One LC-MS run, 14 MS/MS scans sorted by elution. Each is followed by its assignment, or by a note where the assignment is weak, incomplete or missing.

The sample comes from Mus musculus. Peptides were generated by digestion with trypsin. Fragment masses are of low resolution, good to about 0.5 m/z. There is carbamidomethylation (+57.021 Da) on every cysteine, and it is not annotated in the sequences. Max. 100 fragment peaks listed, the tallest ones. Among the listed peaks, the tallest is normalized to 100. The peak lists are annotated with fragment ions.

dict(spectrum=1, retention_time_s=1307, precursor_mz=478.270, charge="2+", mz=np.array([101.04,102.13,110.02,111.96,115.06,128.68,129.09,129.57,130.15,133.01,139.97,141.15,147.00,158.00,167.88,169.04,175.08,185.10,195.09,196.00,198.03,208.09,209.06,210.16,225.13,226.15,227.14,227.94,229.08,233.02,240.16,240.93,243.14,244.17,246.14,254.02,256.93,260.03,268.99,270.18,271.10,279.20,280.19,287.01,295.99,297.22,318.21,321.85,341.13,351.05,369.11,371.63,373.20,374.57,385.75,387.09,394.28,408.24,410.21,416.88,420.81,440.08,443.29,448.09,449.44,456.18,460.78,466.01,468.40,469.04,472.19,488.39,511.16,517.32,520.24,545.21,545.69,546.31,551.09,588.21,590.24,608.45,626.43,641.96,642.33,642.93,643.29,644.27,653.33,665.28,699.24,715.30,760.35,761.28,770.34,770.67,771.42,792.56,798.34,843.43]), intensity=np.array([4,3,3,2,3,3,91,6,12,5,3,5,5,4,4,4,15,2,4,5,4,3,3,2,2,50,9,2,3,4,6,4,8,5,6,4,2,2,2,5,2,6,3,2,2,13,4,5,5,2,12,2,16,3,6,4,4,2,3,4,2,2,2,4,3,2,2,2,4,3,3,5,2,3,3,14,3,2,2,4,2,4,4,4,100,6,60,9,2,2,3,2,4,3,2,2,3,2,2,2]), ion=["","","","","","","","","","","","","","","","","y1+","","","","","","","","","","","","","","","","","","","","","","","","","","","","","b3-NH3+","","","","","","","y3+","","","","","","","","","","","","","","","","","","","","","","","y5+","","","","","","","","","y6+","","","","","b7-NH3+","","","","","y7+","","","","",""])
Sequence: ANKPGDVVR (confidence 80%)

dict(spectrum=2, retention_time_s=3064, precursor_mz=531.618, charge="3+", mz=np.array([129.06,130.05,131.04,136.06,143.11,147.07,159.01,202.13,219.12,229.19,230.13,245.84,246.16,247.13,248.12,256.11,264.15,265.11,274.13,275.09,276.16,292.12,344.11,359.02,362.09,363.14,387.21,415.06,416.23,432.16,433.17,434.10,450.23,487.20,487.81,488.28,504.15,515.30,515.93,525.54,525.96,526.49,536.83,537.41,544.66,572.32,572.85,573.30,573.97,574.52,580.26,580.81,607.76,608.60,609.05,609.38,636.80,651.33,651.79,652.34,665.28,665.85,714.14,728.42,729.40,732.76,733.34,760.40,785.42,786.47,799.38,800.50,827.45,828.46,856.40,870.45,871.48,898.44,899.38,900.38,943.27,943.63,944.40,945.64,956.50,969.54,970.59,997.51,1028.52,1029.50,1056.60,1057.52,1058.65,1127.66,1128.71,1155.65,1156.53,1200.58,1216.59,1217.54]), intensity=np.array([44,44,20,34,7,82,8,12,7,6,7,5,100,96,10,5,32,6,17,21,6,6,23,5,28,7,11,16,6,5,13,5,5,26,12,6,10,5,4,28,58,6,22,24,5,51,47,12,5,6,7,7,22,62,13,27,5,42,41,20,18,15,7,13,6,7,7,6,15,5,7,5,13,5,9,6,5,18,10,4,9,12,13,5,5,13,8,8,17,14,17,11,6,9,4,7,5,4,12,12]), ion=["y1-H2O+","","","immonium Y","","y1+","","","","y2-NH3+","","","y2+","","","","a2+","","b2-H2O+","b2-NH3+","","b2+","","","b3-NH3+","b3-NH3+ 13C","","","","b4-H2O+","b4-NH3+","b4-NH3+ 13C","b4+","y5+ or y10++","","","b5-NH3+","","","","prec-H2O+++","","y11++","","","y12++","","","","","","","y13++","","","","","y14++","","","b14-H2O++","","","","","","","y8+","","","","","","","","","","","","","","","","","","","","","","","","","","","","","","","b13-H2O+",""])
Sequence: QYSAAVGRGESAGIVK (confidence 99%)
Formula: C68H113N21O23

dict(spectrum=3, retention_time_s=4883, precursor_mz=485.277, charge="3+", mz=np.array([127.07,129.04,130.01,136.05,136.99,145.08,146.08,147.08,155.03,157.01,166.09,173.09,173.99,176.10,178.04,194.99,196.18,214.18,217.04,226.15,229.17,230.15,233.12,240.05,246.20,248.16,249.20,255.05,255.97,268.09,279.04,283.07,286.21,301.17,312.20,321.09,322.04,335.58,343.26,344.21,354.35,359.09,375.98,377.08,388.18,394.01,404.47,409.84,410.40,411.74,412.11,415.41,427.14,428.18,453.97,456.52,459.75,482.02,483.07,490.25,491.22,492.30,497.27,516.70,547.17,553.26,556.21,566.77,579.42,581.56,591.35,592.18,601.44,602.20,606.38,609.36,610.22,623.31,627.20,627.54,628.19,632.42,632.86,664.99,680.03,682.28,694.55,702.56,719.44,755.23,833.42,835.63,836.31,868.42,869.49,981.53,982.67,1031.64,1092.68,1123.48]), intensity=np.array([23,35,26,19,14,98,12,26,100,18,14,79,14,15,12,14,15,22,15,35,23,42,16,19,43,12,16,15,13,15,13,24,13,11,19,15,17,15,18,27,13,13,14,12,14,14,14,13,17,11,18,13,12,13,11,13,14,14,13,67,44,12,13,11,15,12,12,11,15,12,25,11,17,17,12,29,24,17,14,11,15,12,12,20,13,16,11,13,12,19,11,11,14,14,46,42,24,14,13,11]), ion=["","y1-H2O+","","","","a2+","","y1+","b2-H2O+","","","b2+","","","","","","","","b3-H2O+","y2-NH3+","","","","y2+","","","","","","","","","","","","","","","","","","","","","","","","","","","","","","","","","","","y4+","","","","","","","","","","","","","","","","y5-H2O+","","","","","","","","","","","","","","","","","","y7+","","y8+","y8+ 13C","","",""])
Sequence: ATATQLLQHPFVK (confidence 98%)
Formula: C67H108N18O18

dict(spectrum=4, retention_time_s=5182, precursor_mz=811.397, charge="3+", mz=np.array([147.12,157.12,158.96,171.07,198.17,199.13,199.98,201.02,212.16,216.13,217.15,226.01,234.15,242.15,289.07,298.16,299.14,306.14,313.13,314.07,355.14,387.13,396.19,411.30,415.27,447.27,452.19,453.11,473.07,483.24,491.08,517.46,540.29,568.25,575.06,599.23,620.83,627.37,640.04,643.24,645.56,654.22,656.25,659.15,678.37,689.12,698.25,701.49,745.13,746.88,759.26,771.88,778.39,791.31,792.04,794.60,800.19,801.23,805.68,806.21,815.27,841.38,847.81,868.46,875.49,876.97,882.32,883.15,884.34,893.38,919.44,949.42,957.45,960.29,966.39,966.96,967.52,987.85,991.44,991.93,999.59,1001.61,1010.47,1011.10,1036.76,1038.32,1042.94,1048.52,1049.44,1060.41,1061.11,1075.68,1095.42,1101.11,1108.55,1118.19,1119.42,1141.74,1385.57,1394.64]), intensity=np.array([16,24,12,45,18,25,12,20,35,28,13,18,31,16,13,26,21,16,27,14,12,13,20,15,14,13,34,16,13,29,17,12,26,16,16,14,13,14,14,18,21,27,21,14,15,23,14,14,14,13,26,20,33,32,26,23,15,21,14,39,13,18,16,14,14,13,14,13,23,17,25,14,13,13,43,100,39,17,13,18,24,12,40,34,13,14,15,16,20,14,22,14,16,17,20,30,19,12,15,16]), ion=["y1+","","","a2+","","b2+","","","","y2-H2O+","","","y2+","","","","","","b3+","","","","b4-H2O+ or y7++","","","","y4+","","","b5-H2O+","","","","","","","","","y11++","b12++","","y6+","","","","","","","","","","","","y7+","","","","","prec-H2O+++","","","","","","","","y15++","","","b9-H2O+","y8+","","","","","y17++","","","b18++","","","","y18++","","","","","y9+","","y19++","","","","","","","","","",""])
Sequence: TPNTSPAELKDMVEKHSDFASK (confidence 99%)
Formula: C104H166N28O37S

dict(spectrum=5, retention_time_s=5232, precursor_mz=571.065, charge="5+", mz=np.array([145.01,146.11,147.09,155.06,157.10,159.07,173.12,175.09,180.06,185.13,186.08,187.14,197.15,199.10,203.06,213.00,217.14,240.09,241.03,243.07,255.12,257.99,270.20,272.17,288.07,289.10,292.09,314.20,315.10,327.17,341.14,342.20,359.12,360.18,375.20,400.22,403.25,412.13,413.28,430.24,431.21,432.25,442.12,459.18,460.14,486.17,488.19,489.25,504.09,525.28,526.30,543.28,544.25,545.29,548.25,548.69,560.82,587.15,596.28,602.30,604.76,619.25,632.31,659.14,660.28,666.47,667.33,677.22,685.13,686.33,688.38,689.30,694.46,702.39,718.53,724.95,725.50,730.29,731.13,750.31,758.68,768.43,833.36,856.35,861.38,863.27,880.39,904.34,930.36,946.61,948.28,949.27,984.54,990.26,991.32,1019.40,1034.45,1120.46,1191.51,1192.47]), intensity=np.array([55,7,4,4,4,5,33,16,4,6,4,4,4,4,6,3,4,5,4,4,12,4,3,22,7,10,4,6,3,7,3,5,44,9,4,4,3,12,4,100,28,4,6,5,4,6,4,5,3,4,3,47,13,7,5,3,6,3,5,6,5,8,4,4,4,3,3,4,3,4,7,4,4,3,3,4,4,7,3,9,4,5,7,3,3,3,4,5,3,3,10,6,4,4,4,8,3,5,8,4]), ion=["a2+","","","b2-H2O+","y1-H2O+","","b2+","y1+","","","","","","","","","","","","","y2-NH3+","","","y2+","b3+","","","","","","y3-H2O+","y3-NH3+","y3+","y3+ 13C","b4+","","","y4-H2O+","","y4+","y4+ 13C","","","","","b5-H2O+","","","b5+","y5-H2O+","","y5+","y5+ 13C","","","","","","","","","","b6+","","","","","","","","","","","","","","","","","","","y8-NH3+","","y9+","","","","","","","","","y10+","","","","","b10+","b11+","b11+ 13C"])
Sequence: TADSEKPFEDAQEMCKQAGGQLASPR (confidence 99%)
Formula: C117H187N35O44S2

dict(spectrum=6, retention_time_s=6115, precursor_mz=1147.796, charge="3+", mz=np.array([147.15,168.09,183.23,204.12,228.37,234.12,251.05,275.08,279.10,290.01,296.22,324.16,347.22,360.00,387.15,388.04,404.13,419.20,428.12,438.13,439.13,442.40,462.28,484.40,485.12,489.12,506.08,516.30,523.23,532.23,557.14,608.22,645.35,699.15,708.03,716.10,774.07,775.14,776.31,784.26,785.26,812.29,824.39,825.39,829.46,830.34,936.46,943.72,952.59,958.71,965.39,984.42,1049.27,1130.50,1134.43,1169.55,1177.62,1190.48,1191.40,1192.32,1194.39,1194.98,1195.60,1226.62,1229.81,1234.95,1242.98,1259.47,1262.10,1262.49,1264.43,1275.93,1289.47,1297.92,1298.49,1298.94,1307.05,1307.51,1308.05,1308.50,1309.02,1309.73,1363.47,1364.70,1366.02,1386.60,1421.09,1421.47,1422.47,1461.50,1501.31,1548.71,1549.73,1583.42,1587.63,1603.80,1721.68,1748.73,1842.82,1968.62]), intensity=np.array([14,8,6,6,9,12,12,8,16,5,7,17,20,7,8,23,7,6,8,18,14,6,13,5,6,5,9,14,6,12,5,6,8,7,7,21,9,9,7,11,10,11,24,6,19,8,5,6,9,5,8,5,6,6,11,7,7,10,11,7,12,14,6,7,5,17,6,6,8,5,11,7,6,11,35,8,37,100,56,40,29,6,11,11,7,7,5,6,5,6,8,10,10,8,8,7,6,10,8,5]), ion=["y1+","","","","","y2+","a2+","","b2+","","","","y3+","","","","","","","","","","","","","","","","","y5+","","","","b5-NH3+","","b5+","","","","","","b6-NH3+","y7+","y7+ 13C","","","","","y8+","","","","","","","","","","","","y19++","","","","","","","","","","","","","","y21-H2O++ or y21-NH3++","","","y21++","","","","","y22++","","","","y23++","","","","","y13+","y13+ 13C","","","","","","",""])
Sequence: YDYCNIPECEEECMYCSGEKYEGKISK (confidence 98%)
Formula: C144H213N35O53S5

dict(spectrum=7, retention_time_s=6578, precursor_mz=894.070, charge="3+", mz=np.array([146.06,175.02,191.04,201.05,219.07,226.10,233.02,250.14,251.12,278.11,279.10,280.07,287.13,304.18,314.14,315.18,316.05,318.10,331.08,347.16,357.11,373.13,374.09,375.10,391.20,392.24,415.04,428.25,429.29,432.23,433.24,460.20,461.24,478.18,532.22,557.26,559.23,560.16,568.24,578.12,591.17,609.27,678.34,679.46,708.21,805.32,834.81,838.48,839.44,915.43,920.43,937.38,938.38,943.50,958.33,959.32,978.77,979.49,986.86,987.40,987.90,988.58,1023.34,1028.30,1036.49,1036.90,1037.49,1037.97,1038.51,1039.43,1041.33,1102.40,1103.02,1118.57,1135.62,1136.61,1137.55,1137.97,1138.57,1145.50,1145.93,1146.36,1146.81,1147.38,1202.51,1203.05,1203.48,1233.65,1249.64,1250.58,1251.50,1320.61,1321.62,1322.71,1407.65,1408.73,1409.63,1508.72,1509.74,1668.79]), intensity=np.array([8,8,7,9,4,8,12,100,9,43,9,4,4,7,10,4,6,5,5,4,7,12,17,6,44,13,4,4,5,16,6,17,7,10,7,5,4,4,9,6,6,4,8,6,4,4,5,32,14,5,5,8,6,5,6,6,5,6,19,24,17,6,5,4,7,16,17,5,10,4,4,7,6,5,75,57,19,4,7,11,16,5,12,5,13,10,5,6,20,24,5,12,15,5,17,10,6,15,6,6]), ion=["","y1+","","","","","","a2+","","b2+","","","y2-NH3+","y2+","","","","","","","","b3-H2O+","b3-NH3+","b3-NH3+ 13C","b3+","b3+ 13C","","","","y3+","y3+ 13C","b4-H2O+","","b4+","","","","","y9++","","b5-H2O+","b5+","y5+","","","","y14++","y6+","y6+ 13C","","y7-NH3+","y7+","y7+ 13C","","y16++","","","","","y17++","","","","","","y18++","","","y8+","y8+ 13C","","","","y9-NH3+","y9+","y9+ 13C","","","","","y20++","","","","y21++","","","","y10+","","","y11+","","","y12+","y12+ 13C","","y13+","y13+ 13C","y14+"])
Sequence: NYLSMVGSCCTSANPTVCFVKER (confidence 99%)
Formula: C111H178N32O37S4

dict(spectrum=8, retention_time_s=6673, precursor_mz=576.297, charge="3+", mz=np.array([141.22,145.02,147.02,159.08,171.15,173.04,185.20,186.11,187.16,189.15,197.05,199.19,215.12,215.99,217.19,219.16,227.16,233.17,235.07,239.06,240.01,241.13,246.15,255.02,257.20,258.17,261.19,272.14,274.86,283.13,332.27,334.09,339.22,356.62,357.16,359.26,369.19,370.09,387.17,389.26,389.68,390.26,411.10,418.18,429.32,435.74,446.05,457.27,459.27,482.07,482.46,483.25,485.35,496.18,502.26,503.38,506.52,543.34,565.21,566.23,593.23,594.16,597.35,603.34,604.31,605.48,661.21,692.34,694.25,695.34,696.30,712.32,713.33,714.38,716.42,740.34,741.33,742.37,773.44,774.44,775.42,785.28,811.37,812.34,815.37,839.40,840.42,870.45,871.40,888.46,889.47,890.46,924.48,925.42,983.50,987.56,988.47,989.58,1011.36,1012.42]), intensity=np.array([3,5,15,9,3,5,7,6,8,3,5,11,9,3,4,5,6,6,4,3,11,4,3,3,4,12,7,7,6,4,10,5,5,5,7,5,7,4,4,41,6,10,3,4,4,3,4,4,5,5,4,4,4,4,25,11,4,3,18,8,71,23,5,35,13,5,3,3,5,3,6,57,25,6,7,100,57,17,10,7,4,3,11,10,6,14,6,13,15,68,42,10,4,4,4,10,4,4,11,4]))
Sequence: unknown

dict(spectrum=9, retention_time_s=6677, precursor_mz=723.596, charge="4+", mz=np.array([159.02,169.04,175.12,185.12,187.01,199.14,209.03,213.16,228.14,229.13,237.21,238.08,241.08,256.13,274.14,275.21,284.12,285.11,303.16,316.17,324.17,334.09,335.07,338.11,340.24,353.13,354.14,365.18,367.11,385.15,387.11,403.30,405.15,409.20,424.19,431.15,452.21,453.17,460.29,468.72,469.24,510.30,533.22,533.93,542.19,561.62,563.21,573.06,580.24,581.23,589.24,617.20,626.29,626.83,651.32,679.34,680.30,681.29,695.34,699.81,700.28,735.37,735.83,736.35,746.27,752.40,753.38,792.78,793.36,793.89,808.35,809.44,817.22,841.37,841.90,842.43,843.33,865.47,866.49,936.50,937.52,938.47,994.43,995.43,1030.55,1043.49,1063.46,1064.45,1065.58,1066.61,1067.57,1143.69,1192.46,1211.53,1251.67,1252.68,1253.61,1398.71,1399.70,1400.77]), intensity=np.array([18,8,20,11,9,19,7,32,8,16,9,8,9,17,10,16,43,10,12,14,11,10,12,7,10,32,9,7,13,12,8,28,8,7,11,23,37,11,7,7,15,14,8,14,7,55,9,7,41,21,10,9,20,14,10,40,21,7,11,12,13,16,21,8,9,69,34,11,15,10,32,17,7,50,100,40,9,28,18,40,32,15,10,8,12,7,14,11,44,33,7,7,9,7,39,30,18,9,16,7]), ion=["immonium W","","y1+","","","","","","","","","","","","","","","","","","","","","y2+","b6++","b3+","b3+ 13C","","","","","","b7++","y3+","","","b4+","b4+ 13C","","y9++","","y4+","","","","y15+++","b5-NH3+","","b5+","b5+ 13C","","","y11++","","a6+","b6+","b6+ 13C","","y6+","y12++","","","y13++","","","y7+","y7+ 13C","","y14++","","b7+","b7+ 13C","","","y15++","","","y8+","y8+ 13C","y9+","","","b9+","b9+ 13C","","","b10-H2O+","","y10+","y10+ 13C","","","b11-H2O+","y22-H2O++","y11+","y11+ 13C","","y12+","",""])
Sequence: SQHVQVEEGSEPDAFWEALGGKTAYR (confidence 99%)
Formula: C127H187N35O43

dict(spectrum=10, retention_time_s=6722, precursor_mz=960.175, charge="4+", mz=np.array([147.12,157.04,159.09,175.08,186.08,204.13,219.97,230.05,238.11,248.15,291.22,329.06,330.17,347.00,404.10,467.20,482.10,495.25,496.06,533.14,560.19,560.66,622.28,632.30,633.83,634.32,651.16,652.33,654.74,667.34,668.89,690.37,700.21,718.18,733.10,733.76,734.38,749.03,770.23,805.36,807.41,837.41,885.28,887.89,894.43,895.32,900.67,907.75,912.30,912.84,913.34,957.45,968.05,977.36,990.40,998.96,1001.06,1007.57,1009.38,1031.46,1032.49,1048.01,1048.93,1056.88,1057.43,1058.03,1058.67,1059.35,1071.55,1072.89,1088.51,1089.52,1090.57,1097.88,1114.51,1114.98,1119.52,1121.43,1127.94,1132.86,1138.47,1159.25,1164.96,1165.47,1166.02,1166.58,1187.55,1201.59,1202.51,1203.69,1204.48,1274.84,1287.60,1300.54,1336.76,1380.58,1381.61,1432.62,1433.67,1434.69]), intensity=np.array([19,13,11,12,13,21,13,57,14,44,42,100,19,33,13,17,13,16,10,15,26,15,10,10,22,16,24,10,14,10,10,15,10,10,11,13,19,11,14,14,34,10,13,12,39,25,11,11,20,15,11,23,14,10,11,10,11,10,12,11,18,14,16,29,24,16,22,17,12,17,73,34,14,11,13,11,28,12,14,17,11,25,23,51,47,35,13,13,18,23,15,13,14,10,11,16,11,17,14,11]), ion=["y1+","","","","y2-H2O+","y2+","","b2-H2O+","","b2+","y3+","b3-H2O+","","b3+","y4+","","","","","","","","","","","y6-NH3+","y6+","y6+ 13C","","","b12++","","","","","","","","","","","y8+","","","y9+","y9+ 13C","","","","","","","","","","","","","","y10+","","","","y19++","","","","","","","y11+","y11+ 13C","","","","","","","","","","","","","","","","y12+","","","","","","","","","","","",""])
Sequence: CSVPPYHHGDSVEFICEENFTMIGHGSVSCISGK (confidence 99%)
Formula: C164H245N45O54S4

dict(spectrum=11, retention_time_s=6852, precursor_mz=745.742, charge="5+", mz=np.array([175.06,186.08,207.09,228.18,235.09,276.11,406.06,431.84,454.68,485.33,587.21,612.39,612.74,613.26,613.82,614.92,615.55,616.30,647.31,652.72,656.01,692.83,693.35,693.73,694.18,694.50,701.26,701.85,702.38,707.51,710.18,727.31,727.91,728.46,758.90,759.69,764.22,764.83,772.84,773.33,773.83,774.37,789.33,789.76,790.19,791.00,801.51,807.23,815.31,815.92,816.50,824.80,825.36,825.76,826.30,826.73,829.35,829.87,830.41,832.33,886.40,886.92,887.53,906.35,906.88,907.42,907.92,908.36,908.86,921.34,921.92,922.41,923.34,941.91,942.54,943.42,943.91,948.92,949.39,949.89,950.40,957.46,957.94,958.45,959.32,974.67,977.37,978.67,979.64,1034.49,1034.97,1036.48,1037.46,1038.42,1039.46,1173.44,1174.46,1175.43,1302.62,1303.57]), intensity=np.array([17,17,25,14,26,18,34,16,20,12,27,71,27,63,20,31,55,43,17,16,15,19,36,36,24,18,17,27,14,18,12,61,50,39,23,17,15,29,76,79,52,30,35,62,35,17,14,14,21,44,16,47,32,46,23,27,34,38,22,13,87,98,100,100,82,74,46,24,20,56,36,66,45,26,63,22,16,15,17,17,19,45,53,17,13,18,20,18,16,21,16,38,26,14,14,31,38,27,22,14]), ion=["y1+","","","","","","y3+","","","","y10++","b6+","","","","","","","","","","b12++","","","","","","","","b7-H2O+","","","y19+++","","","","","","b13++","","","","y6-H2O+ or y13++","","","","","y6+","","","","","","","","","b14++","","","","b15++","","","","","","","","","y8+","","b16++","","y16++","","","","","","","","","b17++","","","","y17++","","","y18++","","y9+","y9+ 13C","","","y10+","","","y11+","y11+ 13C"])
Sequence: GLLGRDIRVEDCCLNAAYAFQEHDGGLCQACR (confidence 99%)
Formula: C153H242N50O51S4

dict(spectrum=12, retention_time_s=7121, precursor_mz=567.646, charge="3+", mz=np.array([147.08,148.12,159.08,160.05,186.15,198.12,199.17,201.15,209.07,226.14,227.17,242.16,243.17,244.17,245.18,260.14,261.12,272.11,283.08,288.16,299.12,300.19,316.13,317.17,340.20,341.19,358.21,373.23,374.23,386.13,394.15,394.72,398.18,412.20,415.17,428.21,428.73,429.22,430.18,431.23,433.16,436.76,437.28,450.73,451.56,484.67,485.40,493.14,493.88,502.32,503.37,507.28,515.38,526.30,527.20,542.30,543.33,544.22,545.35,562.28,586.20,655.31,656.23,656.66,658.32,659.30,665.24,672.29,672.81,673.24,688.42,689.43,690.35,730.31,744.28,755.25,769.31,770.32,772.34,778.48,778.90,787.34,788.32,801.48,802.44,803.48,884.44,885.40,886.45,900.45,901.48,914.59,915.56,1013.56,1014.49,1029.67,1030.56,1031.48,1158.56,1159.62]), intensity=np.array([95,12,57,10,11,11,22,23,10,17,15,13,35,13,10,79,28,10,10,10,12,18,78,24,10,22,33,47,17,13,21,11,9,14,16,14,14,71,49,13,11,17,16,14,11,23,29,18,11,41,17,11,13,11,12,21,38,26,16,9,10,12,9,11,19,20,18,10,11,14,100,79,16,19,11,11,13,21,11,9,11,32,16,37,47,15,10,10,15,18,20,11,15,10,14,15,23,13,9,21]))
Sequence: unassigned

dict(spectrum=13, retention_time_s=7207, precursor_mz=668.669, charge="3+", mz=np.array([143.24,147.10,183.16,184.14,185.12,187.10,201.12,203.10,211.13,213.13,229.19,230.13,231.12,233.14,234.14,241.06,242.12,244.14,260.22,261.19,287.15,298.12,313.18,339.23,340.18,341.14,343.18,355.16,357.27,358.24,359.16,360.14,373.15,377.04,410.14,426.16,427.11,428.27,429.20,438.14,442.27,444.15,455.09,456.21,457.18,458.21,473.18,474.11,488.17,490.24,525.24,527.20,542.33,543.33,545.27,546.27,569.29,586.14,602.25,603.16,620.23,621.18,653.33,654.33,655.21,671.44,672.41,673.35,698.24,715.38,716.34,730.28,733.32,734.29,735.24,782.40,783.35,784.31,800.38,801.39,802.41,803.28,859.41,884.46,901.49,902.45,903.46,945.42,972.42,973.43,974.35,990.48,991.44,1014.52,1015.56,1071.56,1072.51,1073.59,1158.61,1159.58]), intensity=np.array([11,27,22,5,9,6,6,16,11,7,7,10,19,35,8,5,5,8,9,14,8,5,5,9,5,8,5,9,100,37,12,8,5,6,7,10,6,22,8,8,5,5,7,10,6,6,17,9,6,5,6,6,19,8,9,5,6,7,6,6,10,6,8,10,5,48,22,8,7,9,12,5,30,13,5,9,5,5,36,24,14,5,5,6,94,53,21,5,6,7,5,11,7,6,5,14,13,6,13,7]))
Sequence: unidentified

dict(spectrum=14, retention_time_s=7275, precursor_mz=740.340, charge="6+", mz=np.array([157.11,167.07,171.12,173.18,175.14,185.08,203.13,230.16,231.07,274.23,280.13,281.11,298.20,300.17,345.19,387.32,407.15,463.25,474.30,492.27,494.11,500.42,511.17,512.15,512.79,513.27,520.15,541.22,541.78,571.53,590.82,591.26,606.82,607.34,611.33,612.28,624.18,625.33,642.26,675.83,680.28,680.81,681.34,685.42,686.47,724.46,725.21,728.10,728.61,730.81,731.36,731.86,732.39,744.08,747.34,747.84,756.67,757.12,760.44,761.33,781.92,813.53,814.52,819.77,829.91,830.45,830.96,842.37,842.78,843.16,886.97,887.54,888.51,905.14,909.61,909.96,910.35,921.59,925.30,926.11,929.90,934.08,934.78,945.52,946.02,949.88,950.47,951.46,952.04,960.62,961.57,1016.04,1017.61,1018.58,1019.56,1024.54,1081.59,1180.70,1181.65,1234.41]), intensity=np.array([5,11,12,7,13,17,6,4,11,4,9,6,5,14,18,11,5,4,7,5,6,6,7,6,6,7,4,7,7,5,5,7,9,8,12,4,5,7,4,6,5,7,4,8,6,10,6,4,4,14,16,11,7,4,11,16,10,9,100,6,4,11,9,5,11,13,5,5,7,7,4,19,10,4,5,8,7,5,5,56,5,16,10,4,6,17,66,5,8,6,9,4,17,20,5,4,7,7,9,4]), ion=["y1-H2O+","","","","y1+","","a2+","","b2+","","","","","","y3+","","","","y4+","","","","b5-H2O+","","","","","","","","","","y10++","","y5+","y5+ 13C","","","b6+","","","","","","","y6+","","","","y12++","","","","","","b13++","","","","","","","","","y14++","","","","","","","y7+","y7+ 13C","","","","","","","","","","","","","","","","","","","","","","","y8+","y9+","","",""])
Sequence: DDNPSLPPFERPEAEAM[Oxidation]CTSFKENPTTFMGHYLHEVAR (confidence 99%)
Formula: C193H286N52O63S3